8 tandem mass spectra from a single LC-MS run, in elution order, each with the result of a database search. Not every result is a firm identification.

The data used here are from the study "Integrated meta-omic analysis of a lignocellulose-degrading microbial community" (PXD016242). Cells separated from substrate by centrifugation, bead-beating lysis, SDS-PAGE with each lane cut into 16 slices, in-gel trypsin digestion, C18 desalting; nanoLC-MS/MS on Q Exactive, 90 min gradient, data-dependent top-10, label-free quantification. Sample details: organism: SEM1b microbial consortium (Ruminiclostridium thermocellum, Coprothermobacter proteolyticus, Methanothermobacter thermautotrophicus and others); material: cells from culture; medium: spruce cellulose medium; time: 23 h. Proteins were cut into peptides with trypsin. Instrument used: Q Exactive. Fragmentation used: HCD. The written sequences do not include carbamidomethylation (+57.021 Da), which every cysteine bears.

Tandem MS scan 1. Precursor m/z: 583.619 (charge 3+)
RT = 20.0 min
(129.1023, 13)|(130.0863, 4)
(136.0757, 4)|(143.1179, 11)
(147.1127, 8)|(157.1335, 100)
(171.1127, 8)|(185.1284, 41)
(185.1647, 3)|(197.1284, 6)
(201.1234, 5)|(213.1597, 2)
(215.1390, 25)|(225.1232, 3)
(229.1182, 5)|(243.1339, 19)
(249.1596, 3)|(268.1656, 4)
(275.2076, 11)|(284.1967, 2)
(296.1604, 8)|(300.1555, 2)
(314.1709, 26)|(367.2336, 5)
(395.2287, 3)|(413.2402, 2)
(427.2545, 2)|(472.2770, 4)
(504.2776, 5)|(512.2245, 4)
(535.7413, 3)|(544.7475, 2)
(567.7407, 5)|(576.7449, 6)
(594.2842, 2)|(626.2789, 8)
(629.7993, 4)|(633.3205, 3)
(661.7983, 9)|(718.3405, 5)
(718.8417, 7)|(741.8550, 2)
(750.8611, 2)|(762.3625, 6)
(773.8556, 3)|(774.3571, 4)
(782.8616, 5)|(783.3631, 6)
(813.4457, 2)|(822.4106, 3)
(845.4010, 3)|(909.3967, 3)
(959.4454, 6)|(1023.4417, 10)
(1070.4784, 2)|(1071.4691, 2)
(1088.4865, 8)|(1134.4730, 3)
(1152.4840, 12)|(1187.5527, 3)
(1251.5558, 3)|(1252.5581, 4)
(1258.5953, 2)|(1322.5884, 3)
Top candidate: AIELAVENM[+15.9949]EENN[+0.9840]KK 0.65; or AIELAVENM[+15.9949]EEN[+0.9840]NKK 0.30
The doubt is over which residue is modified.
Explained peaks (first sequence):
a2: 157.1335
b2: 185.1284
b3: 314.1709
int IE-CO: 215.1390
int IE: 243.1339
y1-H2O: 129.1023
y9: 1152.4840
int AV-CO: 143.1179
y2: 275.2076
y8: 1023.4417
y11++: 661.7983
y1: 147.1127
y10++: 626.2789
b3-H2O: 296.1604
int AV: 171.1127
y9-CH4SO: 1088.4865
y12++ isotope: 718.8417
y9++: 576.7449
y6: 762.3625
y13++ isotope: 783.3631
y8-CH4SO: 959.4454
y12++: 718.3405
y4: 504.2776
y13++: 782.8616
y9-H2O++: 567.7407
int VE-CO: 201.1234
int VE: 229.1182
y8++: 512.2245
y13-H2O++ isotope: 774.3571
y11-CH4SO++: 629.7993
y10 isotope: 1252.5581
y1-NH3: 130.0863
y7: 909.3967
y10: 1251.5558
int IE-H2O: 225.1232
y9-H2O: 1134.4730
y11: 1322.5884
y10-CH4SO: 1187.5527
y5: 633.3205
y13-H2O++: 773.8556
y7-CH4SO: 845.4010
y13-CH4SO++: 750.8611
int ELAV: 413.2402
int AVE: 300.1555
y10-CH4SO++: 594.2842
int LAV: 284.1967
b4: 427.2545
y11-CH4SO: 1258.5953
y9-CH4SO++: 544.7475

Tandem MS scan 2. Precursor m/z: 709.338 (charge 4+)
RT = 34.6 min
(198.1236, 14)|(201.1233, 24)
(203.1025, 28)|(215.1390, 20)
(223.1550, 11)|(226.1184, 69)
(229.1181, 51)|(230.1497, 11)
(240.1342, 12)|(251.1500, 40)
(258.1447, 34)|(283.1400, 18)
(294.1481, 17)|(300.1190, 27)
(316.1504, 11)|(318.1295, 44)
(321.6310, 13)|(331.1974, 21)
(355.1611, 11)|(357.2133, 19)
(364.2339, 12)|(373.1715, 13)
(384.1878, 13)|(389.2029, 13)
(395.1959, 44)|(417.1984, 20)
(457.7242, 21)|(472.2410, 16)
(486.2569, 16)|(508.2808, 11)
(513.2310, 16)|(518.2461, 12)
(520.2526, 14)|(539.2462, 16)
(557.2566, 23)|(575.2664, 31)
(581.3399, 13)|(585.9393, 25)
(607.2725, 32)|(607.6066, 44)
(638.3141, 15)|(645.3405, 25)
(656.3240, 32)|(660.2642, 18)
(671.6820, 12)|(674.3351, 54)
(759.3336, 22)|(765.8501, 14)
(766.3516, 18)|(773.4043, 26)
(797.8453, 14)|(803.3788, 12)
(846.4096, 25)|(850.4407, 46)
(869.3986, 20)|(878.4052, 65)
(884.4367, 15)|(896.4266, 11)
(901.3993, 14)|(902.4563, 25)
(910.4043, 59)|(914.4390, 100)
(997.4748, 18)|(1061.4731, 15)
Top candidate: TTDVTGVVELPQGTEMVM[+31.9898]PGDHITM[+15.9949]K 0.60; or TTDVTGVVELPQGTEM[+31.9898]VMPGDHITM[+15.9949]K 0.30
The doubt is over which residue is modified.
Explained peaks (first sequence):
y8: 914.4390
int PQ: 226.1184
y16-CH4SO++: 878.4052
y16++: 910.4043
b7: 674.3351
int VE: 229.1181
y8-CH4SO: 850.4407
y3: 395.1959
b3: 318.1295
y16+++ isotope: 607.6066
int HI: 251.1500
int VTG: 258.1447
b7-H2O: 656.3240
y16+++: 607.2725
b6: 575.2664
b2: 203.1025
b3-H2O: 300.1190
b8: 773.4043
y5: 645.3405
int VT: 201.1233
b6-H2O: 557.2566
y8++: 457.7242
y3-CH4SO: 331.1974
b4: 417.1984
int IT: 215.1390
int VTGV: 357.2133
int PQG: 283.1400
y14-CH4SO++ isotope: 766.3516
y2: 294.1481
y13+++: 513.2310
b9-H2O: 884.4367
int PGDHI: 520.2526
y14++: 797.8453
y14-CH4SO++: 765.8501
int PQ-CO: 198.1236
y16-H2O++: 901.3993
int DVTG: 373.1715
y5-CH4SO: 581.3399
int PQGT: 384.1878
a4: 389.2029
int VTG-H2O: 240.1342
b5: 518.2461
int TDV: 316.1504
y4: 508.2808
int HI-CO: 223.1550
y2-CH4SO: 230.1497
y8-H2O: 896.4266

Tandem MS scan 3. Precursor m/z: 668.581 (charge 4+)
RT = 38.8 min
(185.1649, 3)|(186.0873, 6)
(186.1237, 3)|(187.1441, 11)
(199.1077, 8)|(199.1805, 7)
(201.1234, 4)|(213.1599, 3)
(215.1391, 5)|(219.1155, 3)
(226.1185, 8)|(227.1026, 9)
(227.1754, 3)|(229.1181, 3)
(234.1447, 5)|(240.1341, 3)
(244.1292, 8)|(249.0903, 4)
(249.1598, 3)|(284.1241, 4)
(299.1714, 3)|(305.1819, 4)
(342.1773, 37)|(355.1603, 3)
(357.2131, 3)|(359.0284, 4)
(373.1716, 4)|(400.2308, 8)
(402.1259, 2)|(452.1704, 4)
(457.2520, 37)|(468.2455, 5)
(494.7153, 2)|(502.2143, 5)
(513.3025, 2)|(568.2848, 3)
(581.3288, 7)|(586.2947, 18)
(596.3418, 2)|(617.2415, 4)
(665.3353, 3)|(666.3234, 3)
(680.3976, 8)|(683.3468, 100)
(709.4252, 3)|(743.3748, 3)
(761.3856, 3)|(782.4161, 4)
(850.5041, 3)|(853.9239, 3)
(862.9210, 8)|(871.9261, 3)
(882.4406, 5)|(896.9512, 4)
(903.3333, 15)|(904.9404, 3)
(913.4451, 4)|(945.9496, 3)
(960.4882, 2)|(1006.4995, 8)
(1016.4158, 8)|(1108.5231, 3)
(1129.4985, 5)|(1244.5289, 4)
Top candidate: N[+0.9840]KEEN[+0.9840]GNDLIDKIGVTM[+15.9949]VPEGPAGR 0.98
Monoisotopic mass: 2670.2807 Da
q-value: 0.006
Explained peaks:
y7: 683.3468
y5: 457.2520
y7++: 342.1773
y6: 586.2947
b8: 903.3333
b2-NH3: 227.1026
y4: 400.2308
b2: 244.1292
b2-H2O: 226.1185
b16-H2O++: 862.9210
b9: 1016.4158
int LI-CO: 199.1805
b10: 1129.4985
b4: 502.2143
b8++: 452.1704
y8: 782.4161
int VT: 201.1234
int PEG: 284.1241
b11: 1244.5289
int TM[+15.9949]: 249.0903
b5: 617.2415
b3: 373.1716
int LI: 227.1754
int DL: 229.1181
y6-H2O: 568.2848
y7-H2O: 665.3353
y7-NH3: 666.3234
b3-H2O: 355.1603
b16++: 871.9261
int IDK: 357.2131
int N[+0.9840]GND: 402.1259

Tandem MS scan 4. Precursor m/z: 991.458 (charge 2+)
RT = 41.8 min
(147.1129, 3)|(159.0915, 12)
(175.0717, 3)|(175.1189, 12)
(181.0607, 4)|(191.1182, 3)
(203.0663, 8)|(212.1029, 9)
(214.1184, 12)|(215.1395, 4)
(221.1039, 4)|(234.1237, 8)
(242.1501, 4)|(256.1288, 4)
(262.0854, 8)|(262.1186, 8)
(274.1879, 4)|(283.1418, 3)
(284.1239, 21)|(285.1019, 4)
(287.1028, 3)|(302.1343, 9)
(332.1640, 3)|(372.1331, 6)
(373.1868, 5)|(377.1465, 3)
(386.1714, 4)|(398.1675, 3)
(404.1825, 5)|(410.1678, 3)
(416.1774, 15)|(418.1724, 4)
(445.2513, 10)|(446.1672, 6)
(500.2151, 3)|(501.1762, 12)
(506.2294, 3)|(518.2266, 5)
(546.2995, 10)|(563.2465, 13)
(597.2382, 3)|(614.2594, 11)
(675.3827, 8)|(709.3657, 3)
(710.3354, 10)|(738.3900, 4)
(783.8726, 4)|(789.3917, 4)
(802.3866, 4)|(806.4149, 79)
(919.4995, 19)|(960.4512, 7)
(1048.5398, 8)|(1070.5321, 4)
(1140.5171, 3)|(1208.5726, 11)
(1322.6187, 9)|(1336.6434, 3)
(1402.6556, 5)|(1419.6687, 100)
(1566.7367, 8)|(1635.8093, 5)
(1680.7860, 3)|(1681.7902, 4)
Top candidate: N[+0.9840]SVNFPNCELPYTGNVR 0.98
Monoisotopic mass: 1980.9000 Da
Explained peaks:
y12: 1419.6687
y7: 806.4149
b3-H2O: 284.1239
y8: 919.4995
b4: 416.1774
b5: 563.2465
int PNCE: 501.1762
y1: 175.1189
int VN: 214.1184
int PNCEL: 614.2594
y10: 1208.5726
y4: 445.2513
y5: 546.2995
y12++: 710.3354
int PN: 212.1029
b3: 302.1343
y11: 1322.6187
int NF: 262.1186
int NF-CO: 234.1237
y13: 1566.7367
y9: 1048.5398
b2: 203.0663
int PNC: 372.1331
y13++: 783.8726
y14 isotope: 1681.7902
y7-NH3: 789.3917
y2: 274.1879
int CELP: 500.2151
b4-H2O: 398.1675
y6: 709.3657
y14: 1680.7860
a2: 175.0717

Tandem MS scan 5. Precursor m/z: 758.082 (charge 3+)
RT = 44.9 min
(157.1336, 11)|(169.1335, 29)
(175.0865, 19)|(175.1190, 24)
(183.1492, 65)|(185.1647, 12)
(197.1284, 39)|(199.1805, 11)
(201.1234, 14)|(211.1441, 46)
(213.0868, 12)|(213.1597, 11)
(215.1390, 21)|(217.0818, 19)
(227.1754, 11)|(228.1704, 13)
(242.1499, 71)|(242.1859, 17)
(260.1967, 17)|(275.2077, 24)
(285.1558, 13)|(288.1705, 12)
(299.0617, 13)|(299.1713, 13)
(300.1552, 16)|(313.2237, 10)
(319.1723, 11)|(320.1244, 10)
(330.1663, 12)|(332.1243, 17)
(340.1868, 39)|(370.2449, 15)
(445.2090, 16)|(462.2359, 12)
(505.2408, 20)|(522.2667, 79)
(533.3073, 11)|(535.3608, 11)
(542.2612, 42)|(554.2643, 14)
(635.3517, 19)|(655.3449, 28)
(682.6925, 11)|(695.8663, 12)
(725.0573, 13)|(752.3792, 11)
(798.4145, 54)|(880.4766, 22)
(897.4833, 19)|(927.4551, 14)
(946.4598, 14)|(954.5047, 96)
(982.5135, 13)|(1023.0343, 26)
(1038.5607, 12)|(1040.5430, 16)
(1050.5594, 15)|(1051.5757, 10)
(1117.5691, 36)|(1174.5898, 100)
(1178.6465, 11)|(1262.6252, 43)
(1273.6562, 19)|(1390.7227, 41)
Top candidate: KVPLEW[+15.9949]IKPDGAGLTEDFIK 0.35; or KVP[+15.9949]LEWIKPDGAGLTEDFIK 0.05; or anything else 0.60
The doubt is over which residue is modified.
Explained peaks (first sequence):
b2-NH3: 211.1441
y12: 1262.6252
y13: 1390.7227
y18++: 1023.0343
y2: 260.1967
y2-H2O: 242.1859
b2: 228.1704
y13++: 695.8663
y6: 752.3792

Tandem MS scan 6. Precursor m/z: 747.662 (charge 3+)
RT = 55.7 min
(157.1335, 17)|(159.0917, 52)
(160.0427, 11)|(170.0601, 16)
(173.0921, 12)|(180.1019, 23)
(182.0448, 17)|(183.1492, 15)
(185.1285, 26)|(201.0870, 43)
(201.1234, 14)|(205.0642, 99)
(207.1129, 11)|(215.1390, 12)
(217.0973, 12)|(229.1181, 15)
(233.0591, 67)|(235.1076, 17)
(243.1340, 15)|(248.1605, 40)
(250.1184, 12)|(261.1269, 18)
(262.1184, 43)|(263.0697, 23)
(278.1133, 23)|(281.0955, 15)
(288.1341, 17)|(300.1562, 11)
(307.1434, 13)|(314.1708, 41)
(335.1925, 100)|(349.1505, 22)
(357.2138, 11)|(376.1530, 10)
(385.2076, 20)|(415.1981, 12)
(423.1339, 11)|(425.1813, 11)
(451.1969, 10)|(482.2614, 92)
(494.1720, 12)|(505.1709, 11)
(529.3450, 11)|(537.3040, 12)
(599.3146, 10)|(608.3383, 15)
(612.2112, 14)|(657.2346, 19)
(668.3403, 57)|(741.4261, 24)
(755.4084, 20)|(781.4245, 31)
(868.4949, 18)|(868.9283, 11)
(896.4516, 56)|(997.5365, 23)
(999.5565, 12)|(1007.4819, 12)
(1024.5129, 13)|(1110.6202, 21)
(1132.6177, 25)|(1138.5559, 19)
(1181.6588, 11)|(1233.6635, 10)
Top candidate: ACFN[+0.9840]YALDM[+15.9949]NQDLWFSTK 0.40; or anything else 0.60
Explained peaks:
y3: 335.1925
y4: 482.2614
y5: 668.3403
y7: 896.4516
y2: 248.1605
y6: 781.4245
b5: 657.2346
y9: 1138.5559
y8: 1024.5129
y8-NH3: 1007.4819
b4: 494.1720
int DLW: 415.1981
int CFN[+0.9840]: 423.1339
int ALD: 300.1562
int DM[+15.9949]NQ: 505.1709
int LDM[+15.9949]: 376.1530

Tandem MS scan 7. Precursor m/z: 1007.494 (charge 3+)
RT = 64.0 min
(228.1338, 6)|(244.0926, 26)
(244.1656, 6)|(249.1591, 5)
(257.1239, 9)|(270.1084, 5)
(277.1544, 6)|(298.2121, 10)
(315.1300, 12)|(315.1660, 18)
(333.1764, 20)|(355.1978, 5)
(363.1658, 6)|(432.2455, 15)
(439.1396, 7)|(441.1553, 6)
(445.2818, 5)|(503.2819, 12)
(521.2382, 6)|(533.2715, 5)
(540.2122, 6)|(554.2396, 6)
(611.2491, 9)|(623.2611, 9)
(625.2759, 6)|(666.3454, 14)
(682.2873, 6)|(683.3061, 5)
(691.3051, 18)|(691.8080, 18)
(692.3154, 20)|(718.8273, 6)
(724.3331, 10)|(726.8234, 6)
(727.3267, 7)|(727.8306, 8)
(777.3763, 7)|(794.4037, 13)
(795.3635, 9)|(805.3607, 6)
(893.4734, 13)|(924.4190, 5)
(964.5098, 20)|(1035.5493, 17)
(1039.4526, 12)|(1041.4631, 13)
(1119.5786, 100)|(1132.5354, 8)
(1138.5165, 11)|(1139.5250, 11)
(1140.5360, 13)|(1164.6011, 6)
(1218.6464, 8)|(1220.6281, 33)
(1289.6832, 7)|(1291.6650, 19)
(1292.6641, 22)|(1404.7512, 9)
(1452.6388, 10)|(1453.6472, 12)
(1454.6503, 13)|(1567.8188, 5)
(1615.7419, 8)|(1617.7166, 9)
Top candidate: none found

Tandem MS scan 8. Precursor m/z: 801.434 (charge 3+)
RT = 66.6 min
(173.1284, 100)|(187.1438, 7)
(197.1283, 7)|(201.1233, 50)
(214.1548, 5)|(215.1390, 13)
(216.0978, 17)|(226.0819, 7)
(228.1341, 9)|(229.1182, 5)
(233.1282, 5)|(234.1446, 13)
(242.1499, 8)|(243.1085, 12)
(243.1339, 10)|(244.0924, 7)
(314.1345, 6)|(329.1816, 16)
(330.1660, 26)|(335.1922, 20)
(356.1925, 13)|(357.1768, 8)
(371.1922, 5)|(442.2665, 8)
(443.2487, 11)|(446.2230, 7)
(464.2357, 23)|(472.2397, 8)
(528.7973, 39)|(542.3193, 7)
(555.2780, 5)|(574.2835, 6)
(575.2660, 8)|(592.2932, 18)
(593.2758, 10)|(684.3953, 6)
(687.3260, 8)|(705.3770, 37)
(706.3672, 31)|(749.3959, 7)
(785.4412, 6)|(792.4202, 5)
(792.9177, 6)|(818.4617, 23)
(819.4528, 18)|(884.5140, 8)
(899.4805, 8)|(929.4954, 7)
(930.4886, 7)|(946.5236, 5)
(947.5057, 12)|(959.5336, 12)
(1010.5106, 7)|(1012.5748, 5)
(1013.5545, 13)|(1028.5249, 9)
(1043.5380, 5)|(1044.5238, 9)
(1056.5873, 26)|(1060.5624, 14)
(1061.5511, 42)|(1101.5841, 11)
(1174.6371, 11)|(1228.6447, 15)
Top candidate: TVQ[+0.9840]IVKDVESQINQILQETSK at M+1 0.70; or TVQ[+0.9840]IVKDVESQINQ[+0.9840]ILQETSK 0.10; or TVQ[+0.9840]IVKDVESQIN[+0.9840]QILQETSK 0.05
Explained peaks (first sequence):
a2: 173.1284
b2: 201.1233
y6: 705.3770
b3: 330.1660
y7: 818.4617
y4: 464.2357
y3: 335.1922
y5: 592.2932
int SQ: 216.0978
int SQI: 329.1816
b11: 1228.6447
y9: 1060.5624
y2: 234.1446
b9: 1013.5545
int Q[+0.9840]I-CO: 215.1390
int QIN: 356.1925
int NQ: 243.1085
b4: 443.2487
int Q[+0.9840]I: 243.1339
int IN: 228.1341
int QI: 242.1499
y5-NH3: 575.2660
int VKDV: 442.2665
int KDVE: 472.2397
b8: 884.5140
b5: 542.3193
y4-H2O: 446.2230
y16++: 930.4886
y8-NH3: 929.4954
b14++ isotope: 792.9177
b7: 785.4412
y5-H2O: 574.2835
y9-NH3: 1043.5380
b14++: 792.4202
int QI-CO: 214.1548
int VQ[+0.9840]: 229.1182
y8: 946.5236
int LQE: 371.1922